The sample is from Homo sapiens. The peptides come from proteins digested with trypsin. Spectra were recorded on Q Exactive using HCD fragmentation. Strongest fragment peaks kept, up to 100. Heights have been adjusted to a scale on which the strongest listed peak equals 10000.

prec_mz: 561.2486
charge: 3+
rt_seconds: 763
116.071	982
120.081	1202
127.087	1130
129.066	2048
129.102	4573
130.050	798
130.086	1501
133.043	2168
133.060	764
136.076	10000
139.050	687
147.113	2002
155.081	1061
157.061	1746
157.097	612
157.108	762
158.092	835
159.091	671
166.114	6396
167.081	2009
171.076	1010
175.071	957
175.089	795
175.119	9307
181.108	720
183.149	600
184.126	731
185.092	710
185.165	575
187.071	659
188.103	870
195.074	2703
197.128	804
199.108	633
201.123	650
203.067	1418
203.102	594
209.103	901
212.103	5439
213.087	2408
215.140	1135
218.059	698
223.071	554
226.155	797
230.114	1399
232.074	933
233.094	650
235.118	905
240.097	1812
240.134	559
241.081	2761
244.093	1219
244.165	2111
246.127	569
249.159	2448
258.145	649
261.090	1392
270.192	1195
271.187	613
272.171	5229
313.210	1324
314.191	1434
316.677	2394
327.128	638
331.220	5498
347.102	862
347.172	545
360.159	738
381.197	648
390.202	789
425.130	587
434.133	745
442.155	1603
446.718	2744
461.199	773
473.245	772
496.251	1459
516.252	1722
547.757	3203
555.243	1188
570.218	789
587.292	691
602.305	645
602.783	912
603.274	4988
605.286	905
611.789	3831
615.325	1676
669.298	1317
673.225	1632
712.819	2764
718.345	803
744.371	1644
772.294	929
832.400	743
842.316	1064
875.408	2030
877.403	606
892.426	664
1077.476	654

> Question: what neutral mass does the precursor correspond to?
1680.724 Da, which is the difference m/z − 1.00728 multiplied by 3.

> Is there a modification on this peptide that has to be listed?
Modifications to report: none.

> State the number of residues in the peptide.
A total of 14 residues.

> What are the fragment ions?
y1-H2O = 157.108 | y1-NH3 = 158.092 | y2^2+ = 166.114 | internal-SD-CO = 175.071 | y1 = 175.119 | internal-SD = 203.067 | a2 = 230.114 | internal-QC = 232.074 | internal-ME-CO = 233.094 | b2-H2O = 240.097 | b2-NH3 = 241.081 | internal-DQ = 244.093 | internal-ME = 261.090 | y2-H2O = 313.210 | y2-NH3 = 314.191 | y5^2+ = 316.677 | b3-H2O = 327.128 | y2 = 331.220 | internal-DQC = 347.102 | internal-VME = 360.159 | y6^2+ = 381.197 | internal-SDQC = 434.133 | b4-H2O = 442.155 | y7^2+ = 446.718 | y8^2+ = 496.251 | y4-NH3 = 516.252 | y9^2+ = 547.757 | precursor-H2O^3+ = 555.243 | b5-H2O = 570.218 | y10-H2O^2+ = 602.783 | y10-NH3^2+ = 603.274 | y10^2+ = 611.789 | y5-NH3 = 615.325 | y11^2+ = 669.298 | b6-H2O = 673.225 | y12^2+ = 712.819 | y6-NH3 = 744.371 | b7-H2O = 772.294 | y7-NH3 = 875.408 | y7 = 892.426 | y9-NH3 = 1077.476

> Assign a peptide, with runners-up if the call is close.
QESDQCVMEVSDRR
P(correct): 99%

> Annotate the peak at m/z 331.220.
The peak at m/z 331.220 comes from y2, that is, the last 2 residues (RR), charge 1+.

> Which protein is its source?
Trefoil factor 2 (TFF2, Q03403), residues 76 to 89.

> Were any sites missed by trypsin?
No cut occurred after R13, so the count is 1.

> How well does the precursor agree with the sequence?
That is an error of +2.6 ppm, since the calculated m/z is 561.2471.